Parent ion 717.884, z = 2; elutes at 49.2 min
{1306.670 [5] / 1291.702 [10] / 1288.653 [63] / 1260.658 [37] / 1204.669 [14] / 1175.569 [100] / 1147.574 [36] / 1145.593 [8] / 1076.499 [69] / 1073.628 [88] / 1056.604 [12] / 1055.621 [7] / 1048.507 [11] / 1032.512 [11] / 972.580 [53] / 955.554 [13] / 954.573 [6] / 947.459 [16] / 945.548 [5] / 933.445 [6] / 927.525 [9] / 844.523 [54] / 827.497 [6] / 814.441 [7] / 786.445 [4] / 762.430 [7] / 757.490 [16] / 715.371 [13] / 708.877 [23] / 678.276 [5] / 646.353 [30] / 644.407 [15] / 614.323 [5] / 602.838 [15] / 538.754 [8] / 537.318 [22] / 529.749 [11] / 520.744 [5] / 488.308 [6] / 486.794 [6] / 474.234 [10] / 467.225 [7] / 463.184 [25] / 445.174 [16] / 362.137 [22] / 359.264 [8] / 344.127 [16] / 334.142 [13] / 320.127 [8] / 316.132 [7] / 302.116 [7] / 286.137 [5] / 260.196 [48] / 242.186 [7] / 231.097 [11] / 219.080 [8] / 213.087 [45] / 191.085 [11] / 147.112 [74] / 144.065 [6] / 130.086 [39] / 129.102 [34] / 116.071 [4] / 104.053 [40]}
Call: [+42.0106]-TSMTQSLREVIK (prob. 99%)
PTMs: acetylation on the N-terminus | Calculated mass: 1433.7548 Da | Intensity explained: 92% | Protein: Acyl-coenzyme A thioesterase 13 (ACOT13, Q9NPJ3) | Protein's organism: Homo sapiens
Fragment assignments:
147.11	y1
260.20	y2
359.26	y3
488.31	y4
644.41	y5
757.49	y6
844.52	y7
972.58	y8
486.79	y8^2
1073.63	y9
537.32	y9^2
1204.67	y10
602.84	y10^2
1291.70	y11
646.35	y11^2
144.07	b1
231.10	b2
362.14	b3
463.18	b4
678.28	b6
947.46	b8
474.23	b8^2
1076.50	b9
538.75	b9^2
1175.57	b10
1288.65	b11
129.10	y1-18
130.09	y1-17
242.19	y2-18
827.50	y7-17
954.57	y8-18
955.55	y8-17
1055.62	y9-18
1056.60	y9-17
213.09	b2-18
344.13	b3-18
445.17	b4-18
529.75	b9-18^2
116.07	a1
334.14	a3
1048.51	a9
1147.57	a10
1260.66	a11
708.88	parent-18^2
191.09	internal SM-28
219.08	internal SM
302.12	internal SMT-18
320.13	internal SMT
104.05	imm(M)

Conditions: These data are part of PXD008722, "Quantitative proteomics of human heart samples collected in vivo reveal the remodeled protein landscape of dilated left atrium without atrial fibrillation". Species sampled: Homo sapiens. The sample: material: right atrium biopsy; clinical group: mitral valve regurgitation; fraction: 12. Digestion was done with trypsin. MS instrument: Q Exactive | fragmentation: HCD.